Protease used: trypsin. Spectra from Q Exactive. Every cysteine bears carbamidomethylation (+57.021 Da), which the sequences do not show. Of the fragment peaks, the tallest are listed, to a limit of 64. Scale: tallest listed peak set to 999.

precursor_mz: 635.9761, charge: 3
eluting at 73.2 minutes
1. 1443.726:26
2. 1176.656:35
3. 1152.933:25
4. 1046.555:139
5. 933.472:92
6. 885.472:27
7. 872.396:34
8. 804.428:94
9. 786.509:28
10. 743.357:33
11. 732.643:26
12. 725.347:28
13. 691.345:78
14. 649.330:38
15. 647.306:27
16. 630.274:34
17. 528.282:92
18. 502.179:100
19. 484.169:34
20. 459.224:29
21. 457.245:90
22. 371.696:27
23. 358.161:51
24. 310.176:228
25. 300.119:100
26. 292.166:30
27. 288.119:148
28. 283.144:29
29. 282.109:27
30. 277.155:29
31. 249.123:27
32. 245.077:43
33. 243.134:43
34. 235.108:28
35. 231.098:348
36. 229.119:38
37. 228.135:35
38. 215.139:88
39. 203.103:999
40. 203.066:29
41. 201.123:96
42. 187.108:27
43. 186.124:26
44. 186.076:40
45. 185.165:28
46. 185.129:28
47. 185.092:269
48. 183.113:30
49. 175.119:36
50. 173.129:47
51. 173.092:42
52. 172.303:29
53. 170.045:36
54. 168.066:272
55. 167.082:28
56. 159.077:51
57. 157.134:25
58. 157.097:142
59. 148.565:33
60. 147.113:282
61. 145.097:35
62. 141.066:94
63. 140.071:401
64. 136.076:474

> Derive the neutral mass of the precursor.
The neutral mass is 1904.906 Da, from (m/z − 1.00728) × 3.

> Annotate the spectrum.
y1: 147.113
y2: 310.176
y3: 457.245
y4: 528.282
y5: 691.345
y6: 804.428
y7: 933.472
y8: 1046.555
b2: 231.098
b13²⁺: 725.347
y2-H2O: 292.166
a2: 203.103
PS-CO internal: 157.097
PS-H2O internal: 167.082
PS internal: 185.092
SD internal: 203.066
LE-CO internal: 215.139
YA internal: 235.108
LE internal: 243.134
LY internal: 277.155
PSD-H2O internal: 282.109
PSD internal: 300.119
PSDSD internal: 502.179
PSDSDK internal: 630.274
immonium Y: 136.076

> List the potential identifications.
TEPSDSDKLELYAFYK [0.99]

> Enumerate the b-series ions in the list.
b2 and b13.